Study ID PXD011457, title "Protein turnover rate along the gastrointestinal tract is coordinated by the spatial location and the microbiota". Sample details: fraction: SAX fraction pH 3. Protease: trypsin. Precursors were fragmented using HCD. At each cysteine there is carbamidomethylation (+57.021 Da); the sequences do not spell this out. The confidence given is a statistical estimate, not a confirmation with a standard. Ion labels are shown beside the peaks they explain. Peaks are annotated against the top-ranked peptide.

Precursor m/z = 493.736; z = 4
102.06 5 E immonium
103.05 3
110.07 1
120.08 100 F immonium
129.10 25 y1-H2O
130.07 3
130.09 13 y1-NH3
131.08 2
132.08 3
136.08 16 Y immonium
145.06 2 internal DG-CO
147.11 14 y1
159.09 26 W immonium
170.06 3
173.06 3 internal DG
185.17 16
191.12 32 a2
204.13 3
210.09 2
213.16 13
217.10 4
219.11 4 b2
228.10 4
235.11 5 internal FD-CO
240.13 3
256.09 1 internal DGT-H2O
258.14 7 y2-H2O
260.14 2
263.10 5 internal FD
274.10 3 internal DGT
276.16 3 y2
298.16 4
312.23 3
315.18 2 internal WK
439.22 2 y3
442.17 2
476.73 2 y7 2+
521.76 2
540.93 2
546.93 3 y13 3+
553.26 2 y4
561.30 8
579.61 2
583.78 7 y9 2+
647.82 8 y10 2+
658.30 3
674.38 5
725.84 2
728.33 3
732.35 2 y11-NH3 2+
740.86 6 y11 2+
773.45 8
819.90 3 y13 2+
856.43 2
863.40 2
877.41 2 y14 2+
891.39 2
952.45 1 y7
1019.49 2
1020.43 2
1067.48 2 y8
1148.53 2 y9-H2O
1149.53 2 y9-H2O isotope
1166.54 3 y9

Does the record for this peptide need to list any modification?
None to report.

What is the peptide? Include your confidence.
1. AFDGTWKVDRNENYEK, probability 0.99
Likely interfering peptide: LVVLGSGGVGK [z=2] - y2 (204.13), b2 (213.16), b3 (312.23), y7 (561.30), y8 (674.38), y9 (773.45)